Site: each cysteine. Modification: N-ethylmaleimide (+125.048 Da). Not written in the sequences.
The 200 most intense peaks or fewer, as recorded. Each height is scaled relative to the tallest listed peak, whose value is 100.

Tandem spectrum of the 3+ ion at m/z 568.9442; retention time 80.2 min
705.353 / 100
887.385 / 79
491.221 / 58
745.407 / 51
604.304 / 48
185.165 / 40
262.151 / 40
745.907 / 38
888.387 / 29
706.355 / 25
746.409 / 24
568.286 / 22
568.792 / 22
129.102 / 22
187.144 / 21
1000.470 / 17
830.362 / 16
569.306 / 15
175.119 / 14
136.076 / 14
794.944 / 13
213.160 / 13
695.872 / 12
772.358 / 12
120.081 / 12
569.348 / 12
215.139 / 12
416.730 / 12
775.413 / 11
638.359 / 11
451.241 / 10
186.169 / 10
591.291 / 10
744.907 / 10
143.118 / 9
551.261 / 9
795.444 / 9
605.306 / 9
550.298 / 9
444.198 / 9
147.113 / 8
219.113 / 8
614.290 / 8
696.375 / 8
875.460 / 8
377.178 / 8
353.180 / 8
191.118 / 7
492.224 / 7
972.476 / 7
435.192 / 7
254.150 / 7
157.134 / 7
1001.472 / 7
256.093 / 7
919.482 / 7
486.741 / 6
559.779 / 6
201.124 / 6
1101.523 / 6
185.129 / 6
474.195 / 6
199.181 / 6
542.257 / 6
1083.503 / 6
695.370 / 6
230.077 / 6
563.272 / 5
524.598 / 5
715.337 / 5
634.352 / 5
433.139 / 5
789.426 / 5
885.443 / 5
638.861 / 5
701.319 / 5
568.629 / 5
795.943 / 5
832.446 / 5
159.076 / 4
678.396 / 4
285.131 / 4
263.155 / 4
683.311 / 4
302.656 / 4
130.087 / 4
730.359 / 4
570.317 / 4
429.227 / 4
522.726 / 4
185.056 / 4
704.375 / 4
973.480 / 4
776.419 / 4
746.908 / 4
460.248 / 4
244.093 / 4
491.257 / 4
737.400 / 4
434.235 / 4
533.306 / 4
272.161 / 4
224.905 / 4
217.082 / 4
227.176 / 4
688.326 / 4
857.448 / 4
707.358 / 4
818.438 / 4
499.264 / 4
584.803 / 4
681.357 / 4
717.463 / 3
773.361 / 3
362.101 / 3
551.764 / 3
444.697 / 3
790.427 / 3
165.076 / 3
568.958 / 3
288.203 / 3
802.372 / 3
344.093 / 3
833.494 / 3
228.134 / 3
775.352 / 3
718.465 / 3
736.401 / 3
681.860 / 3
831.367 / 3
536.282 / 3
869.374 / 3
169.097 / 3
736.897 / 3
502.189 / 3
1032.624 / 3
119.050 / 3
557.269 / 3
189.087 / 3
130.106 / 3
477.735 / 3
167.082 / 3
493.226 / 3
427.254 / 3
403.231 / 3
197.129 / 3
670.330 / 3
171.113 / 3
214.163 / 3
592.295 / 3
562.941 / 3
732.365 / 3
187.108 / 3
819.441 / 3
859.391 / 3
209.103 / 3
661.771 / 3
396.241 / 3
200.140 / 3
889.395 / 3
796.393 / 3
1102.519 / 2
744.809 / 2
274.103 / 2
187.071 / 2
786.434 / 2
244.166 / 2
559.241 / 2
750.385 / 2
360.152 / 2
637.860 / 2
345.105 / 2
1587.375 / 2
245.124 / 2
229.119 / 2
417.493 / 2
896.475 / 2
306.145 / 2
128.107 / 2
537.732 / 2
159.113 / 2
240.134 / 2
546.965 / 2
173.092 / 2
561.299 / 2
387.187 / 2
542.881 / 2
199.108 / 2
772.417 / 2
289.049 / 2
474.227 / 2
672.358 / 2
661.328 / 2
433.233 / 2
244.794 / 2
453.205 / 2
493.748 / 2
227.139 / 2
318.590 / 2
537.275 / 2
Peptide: DQRVDSEGITLNDSR - high
PTMs: none | Chemical formula: C67H113N23O29 | Precursor mass error: +1.9 ppm | Observed mass: 1703.811 Da
What each peak is: [(175.119, "y(1) +R"), (262.151, "y(2) +S"), (377.178, "y(3) +D"), (491.221, "y(4) +N"), (604.304, "y(5) +L"), (302.656, "y(5)^2"), (705.353, "y(6) +T"), (353.180, "y(6)^2"), (818.438, "y(7) +I"), (875.460, "y(8) +G"), (244.093, "b(2) +DQ"), (499.264, "b(4) +RV"), (614.290, "b(5) +D"), (701.319, "b(6) +S"), (830.362, "b(7) +E"), (887.385, "b(8) +G"), (444.198, "b(8)^2"), (1000.470, "b(9) +I"), (1101.523, "b(10) +T"), (551.261, "b(10)^2"), (245.124, "y(2)-NH3"), (360.152, "y(3)-NH3"), (474.195, "y(4)-NH3"), (688.326, "y(6)-NH3"), (857.448, "y(8)-H2O"), (429.227, "y(8)-H2O^2"), (493.748, "y(9)-H2O^2"), (683.311, "b(6)-H2O"), (869.374, "b(8)-H2O"), (435.192, "b(8)-H2O^2"), (1083.503, "b(10)-H2O"), (542.257, "b(10)-H2O^2"), (802.372, "a(7)"), (859.391, "a(8)"), (972.476, "a(9)"), (562.941, "precursor-H2O^3"), (563.272, "precursor-NH3^3"), (143.118, "int GI-CO"), (159.076, "int EG-CO"), (171.113, "int GI"), (187.071, "int EG"), (187.144, "int IT-CO"), (189.087, "int SE-CO"), (197.129, "int IT-H2O"), (200.140, "int LN-CO"), (215.139, "int IT"), (217.082, "int SE"), (228.134, "int LN"), (230.077, "int ND"), (254.150, "int GIT-H2O"), (256.093, "int SEG-H2O"), (272.161, "int GIT"), (274.103, "int SEG"), (387.187, "int SEGI"), (263.155, "y(2)+i"), (444.697, "b(8)^2+i"), (492.224, "y(4)+i"), (493.226, "y(4)+2i"), (551.764, "b(10)^2+i"), (605.306, "y(5)+i"), (706.355, "y(6)+i"), (707.358, "y(6)+2i"), (819.441, "y(7)+i"), (831.367, "b(7)+i"), (888.387, "b(8)+i"), (889.395, "b(8)+2i"), (973.480, "a(9)+i"), (1001.472, "b(9)+i"), (1102.519, "b(10)+i")]

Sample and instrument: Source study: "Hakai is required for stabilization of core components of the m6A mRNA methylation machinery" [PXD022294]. The origin of the sample is Drosophila melanogaster. Recorded for this sample: strain: S2R+; material: cells; genotype: control knockdown (lacZ dsRNA). Peptides were produced with trypsin as the protease. MS/MS on Q Exactive Plus, fragmentation by HCD.